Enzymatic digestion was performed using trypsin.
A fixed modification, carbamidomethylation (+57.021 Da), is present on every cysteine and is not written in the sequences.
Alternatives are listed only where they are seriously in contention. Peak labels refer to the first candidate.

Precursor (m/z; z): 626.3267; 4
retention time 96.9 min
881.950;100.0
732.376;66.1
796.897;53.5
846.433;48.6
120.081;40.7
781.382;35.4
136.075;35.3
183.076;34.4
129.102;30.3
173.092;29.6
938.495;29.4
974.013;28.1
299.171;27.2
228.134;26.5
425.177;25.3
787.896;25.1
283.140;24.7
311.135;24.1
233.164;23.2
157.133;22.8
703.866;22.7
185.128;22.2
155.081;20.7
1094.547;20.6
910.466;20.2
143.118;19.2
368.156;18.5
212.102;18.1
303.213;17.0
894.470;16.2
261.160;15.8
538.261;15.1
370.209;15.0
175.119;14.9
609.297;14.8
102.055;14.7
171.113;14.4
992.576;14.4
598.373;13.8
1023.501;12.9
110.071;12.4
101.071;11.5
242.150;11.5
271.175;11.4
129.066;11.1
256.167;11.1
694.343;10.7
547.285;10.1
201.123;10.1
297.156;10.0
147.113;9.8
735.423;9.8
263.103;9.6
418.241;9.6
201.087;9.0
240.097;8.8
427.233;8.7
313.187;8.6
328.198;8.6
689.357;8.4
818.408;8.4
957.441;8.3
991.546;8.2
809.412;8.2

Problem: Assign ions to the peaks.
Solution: 147.113 = y1, 303.213 = y2, 418.241 = y3, 547.285 = y4, 694.343 = y5, 781.382 = y6, 894.470 = y7, 1023.501 = y8, 1094.547 = y9, 703.866 = y12²⁺, 732.376 = y13²⁺, 796.897 = y14²⁺, 846.433 = y15²⁺, 881.950 = y16²⁺, 938.495 = y17²⁺, 974.013 = y18²⁺, 201.087 = b2, 129.102 = y1-H2O, 787.896 = y14-H2O²⁺, 183.076 = b2-H2O, 240.097 = b3-H2O, 311.135 = b4-H2O, 368.156 = b5-H2O, 425.177 = b6-H2O, 538.261 = b7-H2O, 609.297 = b8-H2O, 102.055 = a1, 173.092 = a2, 101.071 = AG-CO internal, 129.066 = AG internal, 143.118 = GL-CO internal, 155.081 = GP internal, 157.133 = LA-CO internal, 171.113 = GL internal, 185.128 = LA internal, 201.123 = IS internal, 228.134 = GGL internal, 242.150 = GLA internal, 256.167 = AIA internal, 299.171 = AGGL internal, 313.187 = PSK internal, 370.209 = GPSK internal, 120.081 = immonium F

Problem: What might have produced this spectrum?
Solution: EAGAGGLAIAVEGPSKAEISFEDRK
Estimated confidence: secure
Other possibilities: none found

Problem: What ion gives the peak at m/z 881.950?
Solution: m/z: 881.950 | Ion: y16²⁺ | Description: the last 16 residues (AVEGPSKAEISFEDRK), charge 2+